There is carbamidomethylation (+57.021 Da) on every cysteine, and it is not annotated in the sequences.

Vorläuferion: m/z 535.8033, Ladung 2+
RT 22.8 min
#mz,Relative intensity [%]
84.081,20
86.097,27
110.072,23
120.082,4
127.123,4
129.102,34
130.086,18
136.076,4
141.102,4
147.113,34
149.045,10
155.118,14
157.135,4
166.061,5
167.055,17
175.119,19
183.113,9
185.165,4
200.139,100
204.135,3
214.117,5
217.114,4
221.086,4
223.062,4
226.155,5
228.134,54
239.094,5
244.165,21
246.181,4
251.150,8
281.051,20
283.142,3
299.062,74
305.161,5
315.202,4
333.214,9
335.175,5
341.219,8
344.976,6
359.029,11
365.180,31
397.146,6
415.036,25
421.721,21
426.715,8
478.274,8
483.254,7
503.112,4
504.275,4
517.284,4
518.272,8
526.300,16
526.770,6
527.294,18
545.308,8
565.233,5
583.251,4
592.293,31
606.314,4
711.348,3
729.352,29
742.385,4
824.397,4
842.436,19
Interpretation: no reliable match

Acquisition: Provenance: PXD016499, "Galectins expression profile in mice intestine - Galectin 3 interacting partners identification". Material from Mus musculus was analysed. Recorded for this sample: strain: C57BL/6; material: jejunum enterocytes. Enzyme used for proteolysis: trypsin. Fragmentation used: HCD.